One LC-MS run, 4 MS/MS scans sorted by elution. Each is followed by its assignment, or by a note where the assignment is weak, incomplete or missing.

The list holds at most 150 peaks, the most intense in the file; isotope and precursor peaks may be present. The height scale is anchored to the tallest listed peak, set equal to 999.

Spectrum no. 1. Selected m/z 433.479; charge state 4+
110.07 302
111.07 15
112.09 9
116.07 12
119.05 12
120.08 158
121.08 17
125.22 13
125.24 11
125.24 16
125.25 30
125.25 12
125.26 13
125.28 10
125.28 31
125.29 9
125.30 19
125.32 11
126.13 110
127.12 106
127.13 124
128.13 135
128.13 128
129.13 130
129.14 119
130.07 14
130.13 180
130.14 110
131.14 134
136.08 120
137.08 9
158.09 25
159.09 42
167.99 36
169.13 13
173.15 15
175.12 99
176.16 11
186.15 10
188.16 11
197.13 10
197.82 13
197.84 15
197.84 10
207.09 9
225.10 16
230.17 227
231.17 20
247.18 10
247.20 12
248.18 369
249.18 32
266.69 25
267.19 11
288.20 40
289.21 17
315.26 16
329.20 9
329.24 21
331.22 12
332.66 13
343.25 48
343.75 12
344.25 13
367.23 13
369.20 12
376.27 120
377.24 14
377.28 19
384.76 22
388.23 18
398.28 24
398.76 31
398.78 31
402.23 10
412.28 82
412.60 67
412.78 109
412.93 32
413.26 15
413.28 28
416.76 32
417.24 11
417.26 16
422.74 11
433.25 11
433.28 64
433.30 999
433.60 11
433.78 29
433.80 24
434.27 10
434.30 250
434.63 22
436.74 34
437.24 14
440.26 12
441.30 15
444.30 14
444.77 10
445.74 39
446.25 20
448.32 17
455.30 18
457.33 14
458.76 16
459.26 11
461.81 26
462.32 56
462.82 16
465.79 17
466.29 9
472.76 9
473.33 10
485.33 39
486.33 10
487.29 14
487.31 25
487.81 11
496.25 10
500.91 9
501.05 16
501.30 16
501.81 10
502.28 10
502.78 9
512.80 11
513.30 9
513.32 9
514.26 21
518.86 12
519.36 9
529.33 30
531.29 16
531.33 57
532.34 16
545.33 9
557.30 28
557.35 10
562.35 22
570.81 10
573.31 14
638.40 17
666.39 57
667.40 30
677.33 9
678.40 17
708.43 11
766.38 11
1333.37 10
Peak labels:
| m/z | ion |
|---|---|
| 110.07 | immonium H |
| 111.07 | immonium H iso1 |
| 112.09 | immonium R-NH3 |
| 120.08 | immonium F |
| 121.08 | immonium F iso1 |
| 126.13 | tag reporter |
| 127.12 | tag reporter |
| 127.13 | tag reporter |
| 128.13 | tag reporter |
| 128.13 | tag reporter |
| 129.13 | tag reporter |
| 129.14 | tag reporter |
| 130.13 | tag reporter |
| 130.14 | tag reporter |
| 131.14 | tag reporter |
| 136.08 | immonium Y |
| 137.08 | immonium Y iso1 |
| 158.09 | y1-NH3 |
| 159.09 | immonium W |
| 175.12 | y1 |
| 230.17 | intact tag |
| 231.17 | intact tag iso1 |
| 288.20 | y2 |
| 289.21 | y2 iso1 |
| 315.26 | a1 |
| 343.25 | b1 |
| 344.25 | b1 iso1 |
| 402.23 | b4²⁺ |
| 417.24 | y3 |
| 436.74 | b5-H2O²⁺ |
| 437.24 | b5-H2O²⁺ iso1 |
| 445.74 | b5²⁺ |
| 446.25 | b5²⁺ iso1 |
| 514.26 | y4-NH3 |
| 529.33 | b2 |
| 531.29 | y4 |
| 638.40 | a3 |
| 666.39 | b3 |
| 667.40 | b3 iso1 |
| 677.33 | y5-NH3 |
Candidate peptides: {"(+229.16)-IWHHSFYNELR": 0.98}
Mods: a TMT 6/10/11-plex tag on the N-terminus | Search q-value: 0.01 | Measured neutral mass: 1729.887 Da

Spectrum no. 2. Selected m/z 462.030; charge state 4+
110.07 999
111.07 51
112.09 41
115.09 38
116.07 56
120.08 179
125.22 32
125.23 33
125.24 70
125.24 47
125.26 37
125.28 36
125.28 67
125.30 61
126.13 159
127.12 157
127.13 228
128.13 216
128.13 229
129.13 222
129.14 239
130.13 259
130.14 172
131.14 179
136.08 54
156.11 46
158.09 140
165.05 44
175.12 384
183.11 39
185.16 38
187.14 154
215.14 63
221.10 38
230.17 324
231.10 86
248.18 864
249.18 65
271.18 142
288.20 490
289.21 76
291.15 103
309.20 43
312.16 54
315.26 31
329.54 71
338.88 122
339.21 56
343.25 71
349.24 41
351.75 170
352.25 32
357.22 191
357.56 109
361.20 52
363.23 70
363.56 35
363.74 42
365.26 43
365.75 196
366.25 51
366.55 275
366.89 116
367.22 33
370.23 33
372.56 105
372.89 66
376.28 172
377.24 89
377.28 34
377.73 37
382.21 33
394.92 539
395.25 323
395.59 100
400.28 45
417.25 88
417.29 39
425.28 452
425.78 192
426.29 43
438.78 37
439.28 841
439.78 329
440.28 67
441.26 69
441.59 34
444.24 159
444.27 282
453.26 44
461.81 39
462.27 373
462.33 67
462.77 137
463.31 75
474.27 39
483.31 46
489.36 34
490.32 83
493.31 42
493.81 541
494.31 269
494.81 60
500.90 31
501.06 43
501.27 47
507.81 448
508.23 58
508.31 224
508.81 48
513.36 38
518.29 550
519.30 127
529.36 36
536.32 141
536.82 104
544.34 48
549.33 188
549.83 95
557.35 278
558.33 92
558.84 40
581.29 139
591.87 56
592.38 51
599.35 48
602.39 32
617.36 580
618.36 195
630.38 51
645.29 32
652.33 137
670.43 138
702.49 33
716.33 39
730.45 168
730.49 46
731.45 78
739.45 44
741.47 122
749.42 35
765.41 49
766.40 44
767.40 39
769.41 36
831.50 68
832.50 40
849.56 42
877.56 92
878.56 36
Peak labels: no ion series assigned
Candidate peptides: no reliable match
Measured neutral mass: 1844.091 Da

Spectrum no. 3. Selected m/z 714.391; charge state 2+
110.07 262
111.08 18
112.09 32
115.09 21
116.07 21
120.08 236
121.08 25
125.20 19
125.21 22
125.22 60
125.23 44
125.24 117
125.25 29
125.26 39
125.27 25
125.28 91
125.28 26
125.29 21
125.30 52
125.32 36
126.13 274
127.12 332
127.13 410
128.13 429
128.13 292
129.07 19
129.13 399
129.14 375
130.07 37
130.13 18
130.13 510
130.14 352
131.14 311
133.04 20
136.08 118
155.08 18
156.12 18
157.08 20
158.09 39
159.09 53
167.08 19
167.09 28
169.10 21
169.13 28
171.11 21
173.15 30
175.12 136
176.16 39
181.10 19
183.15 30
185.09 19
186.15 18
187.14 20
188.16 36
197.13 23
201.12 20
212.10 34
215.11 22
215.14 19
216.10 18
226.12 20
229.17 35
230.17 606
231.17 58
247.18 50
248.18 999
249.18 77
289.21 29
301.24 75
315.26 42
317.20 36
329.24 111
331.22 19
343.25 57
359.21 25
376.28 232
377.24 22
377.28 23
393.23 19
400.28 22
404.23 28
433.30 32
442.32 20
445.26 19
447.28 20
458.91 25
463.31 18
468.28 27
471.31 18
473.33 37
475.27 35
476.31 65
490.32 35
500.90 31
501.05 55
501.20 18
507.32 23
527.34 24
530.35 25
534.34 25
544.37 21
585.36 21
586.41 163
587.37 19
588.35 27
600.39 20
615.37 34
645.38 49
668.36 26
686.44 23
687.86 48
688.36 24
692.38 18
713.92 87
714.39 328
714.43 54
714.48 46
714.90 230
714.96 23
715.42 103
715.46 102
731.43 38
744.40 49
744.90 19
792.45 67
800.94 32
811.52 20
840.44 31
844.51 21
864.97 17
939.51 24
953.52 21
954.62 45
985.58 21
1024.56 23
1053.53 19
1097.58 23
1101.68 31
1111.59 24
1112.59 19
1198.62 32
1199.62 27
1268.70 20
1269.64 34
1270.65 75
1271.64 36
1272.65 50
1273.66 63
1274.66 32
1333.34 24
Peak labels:
| m/z | ion |
|---|---|
| 112.09 | immonium R-NH3 |
| 120.08 | immonium F |
| 121.08 | immonium F iso1 |
| 126.13 | tag reporter |
| 127.12 | tag reporter |
| 127.13 | tag reporter |
| 128.13 | tag reporter |
| 128.13 | tag reporter |
| 129.13 | tag reporter |
| 129.14 | tag reporter |
| 130.13 | tag reporter |
| 130.13 | tag reporter |
| 130.14 | tag reporter |
| 131.14 | tag reporter |
| 158.09 | y1-NH3 |
| 175.12 | y1 |
| 215.11 | y2-NH3 |
| 230.17 | intact tag |
| 231.17 | intact tag iso1 |
| 289.21 | a1 |
| 317.20 | b1 |
| 404.23 | b2 |
| 447.28 | a3 |
| 475.27 | b3 |
| 588.35 | b4 |
| 645.38 | b5 |
| 714.39 | precursor²⁺ |
| 714.90 | precursor²⁺ iso1 |
| 792.45 | b6 |
| 840.44 | y8 |
| 939.51 | b7 |
| 953.52 | y9 |
| 1024.56 | y10 |
| 1097.58 | b9 |
| 1111.59 | y11 |
| 1112.59 | y11 iso1 |
Candidate peptides: {"(+229.16)-SSALGFFTGVGR": 0.90}
Mods: a TMT 6/10/11-plex tag on the N-terminus | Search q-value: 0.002 | From protein: Major facilitator superfamily (MFS) profile domain-containing protein (sv2, A0A8C4ZCM6) | Measured neutral mass: 1426.767 Da

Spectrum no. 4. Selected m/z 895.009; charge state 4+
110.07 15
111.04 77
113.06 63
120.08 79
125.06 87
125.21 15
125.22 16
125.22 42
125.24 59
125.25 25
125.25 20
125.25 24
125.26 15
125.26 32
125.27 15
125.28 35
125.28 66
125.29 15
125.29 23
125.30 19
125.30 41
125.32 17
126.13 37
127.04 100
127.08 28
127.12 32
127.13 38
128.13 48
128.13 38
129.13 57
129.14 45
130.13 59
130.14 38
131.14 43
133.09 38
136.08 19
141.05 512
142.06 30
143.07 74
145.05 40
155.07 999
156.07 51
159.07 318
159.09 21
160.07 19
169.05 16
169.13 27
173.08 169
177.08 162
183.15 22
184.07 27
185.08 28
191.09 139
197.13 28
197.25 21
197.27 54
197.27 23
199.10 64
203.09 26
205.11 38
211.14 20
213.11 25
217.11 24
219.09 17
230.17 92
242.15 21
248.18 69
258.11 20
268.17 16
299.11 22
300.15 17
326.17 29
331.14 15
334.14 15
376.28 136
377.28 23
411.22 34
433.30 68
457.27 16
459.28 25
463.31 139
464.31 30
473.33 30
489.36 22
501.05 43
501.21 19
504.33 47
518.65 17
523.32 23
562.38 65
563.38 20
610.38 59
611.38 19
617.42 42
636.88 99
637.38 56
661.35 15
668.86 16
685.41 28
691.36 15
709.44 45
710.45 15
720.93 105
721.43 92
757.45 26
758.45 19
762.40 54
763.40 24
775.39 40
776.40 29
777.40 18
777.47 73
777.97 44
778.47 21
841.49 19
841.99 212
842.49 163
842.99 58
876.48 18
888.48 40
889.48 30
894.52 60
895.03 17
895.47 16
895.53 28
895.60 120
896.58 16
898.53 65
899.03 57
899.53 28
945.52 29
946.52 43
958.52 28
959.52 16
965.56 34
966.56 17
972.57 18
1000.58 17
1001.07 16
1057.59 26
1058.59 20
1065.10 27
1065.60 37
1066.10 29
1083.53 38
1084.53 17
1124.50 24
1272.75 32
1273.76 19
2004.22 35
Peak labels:
| m/z | ion |
|---|---|
| 120.08 | immonium F |
| 126.13 | tag reporter |
| 127.12 | tag reporter |
| 127.13 | tag reporter |
| 128.13 | tag reporter |
| 128.13 | tag reporter |
| 129.13 | tag reporter |
| 129.14 | tag reporter |
| 130.13 | tag reporter |
| 130.14 | tag reporter |
| 131.14 | tag reporter |
| 230.17 | intact tag |
| 376.28 | y1 |
| 377.28 | y1 iso1 |
| 463.31 | y2 |
| 464.31 | y2 iso1 |
| 523.32 | b5²⁺ |
| 562.38 | y3 |
| 563.38 | y3 iso1 |
| 636.88 | b7²⁺ |
| 637.38 | b7²⁺ iso1 |
| 685.41 | b8²⁺ |
| 709.44 | y4 |
| 710.45 | y4 iso1 |
| 720.93 | b9²⁺ |
| 721.43 | b9²⁺ iso1 |
| 777.47 | b10²⁺ |
| 777.97 | b10²⁺ iso1 |
| 778.47 | b10²⁺ iso2 |
| 841.99 | b11²⁺ |
| 842.49 | b11²⁺ iso1 |
| 842.99 | b11²⁺ iso2 |
| 898.53 | b12²⁺ |
| 899.03 | b12²⁺ iso1 |
| 899.53 | b12²⁺ iso2 |
| 965.56 | y7 |
| 966.56 | y7 iso1 |
| 1000.58 | b14²⁺ |
| 1001.07 | b14²⁺ iso1 |
| 1065.10 | b15²⁺ |
| 1065.60 | b15²⁺ iso1 |
| 1066.10 | b15²⁺ iso2 |
| 1272.75 | b7 |
| 1273.76 | b7 iso1 |
Candidate peptides: {"(+229.16)-LK(+229.16)TEDLNPALELFGEILQEAGQFVSK(+229.16)": 0.99}
Mods: a TMT 6/10/11-plex tag on the N-terminus, a TMT 6/10/11-plex tag on K2 and a TMT 6/10/11-plex tag on K26 | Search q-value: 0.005 | From protein: Polyamine oxidase (paox, A0A8C5CVG2) | Measured neutral mass: 3576.007 Da

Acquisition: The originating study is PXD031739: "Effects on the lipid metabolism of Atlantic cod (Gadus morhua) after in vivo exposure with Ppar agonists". Material from Gadus morhua was analysed. Juvenile male Atlantic cod were injected with the Ppar agonists WY-14,643 or GW501516 at low and high dose, or with solvent control. Liver proteomics with TMT 10-plex labelling was used to study effects on lipid metabolism. Recorded for this sample: material: liver. Proteins were digested with trypsin. Mass spectrometer Q Exactive, fragmentation HCD.